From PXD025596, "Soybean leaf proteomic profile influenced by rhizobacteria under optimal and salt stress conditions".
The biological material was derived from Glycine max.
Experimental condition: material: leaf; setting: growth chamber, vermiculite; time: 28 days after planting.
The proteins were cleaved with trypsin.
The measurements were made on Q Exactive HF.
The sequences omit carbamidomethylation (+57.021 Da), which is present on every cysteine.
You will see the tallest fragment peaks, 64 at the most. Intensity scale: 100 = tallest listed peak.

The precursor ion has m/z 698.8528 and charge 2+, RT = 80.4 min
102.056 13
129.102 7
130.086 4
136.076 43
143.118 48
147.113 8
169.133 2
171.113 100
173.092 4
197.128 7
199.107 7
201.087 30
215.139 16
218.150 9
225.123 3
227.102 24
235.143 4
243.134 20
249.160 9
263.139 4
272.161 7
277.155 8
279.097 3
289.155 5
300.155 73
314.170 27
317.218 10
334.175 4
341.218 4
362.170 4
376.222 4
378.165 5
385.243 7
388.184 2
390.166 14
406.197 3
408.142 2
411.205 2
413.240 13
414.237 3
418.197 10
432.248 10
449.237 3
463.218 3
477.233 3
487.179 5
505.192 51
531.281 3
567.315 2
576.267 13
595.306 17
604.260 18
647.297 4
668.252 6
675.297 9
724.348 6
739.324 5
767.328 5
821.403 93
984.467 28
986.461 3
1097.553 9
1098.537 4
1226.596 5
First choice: VAELYPEYDVAK
Est. probability: 99%
PTMs: none; Elemental formula: C65H97N13O21; Calculated mass: 1395.6922 Da; Explained intensity: 88%; Cleavages seen: 10 of 11; Observed mass: 1395.691 Da; Order taken from the database: V1-A2
Peak labels: y1 at 147.11, y2 at 218.15, y3 at 317.22, y4 at 432.25, y5 at 595.31, y6 at 724.35, y7 at 821.40, y7++ at 411.21, y8 at 984.47, y9 at 1097.55, y10 at 1226.60, b2 at 171.11, b3 at 300.16, b4 at 413.24, y1-H2O at 129.10, y1-NH3 at 130.09, y4-H2O at 414.24, a2 at 143.12, a3 at 272.16, a4 at 385.24, int(AE-CO) at 173.09, int(PE-CO) at 199.11, int(AE) at 201.09, int(EL-CO) at 215.14, int(EL-H2O) at 225.12, int(PE) at 227.10, int(EL) at 243.13, int(LY-CO) at 249.16, int(LY) at 277.16, int(YD) at 279.10, int(AEL) at 314.17, int(YDV) at 378.17, int(ELY-H2O) at 388.18, int(YPE) at 390.17, int(ELY) at 406.20, int(EYD) at 408.14, int(AELY) at 477.23, int(PEYD) at 505.19, int(PEYDV) at 604.26, int(PEYDVA) at 675.30, immonium E at 102.06, immonium Y at 136.08